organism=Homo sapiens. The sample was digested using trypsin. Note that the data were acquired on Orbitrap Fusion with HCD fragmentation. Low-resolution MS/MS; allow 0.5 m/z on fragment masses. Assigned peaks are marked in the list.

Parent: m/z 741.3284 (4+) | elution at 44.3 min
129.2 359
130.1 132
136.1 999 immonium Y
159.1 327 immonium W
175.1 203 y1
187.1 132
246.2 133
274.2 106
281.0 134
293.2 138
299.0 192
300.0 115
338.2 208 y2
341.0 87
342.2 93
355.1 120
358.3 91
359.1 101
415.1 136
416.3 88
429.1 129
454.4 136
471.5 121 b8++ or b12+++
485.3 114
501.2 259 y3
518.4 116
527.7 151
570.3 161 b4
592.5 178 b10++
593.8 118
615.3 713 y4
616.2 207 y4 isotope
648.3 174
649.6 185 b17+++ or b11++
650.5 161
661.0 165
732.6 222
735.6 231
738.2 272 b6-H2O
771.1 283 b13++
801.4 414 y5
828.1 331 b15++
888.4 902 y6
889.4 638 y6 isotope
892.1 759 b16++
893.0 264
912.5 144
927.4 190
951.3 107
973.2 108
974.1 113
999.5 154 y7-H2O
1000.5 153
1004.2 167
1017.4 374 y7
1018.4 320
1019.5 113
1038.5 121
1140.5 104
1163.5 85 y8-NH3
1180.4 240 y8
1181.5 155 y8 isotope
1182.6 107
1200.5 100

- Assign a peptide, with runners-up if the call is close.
  YDKYGEKGLEDNQGGQYESWNYYR
Assignment confidence: 99%
Competing matches: none in contention

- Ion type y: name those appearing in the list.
  y1, y2, y3, y4, y5, y6, y7 and y8.

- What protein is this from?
  DnaJ homolog subfamily C member 10 (DNAJC10, Q8IXB1), residues 96 to 119.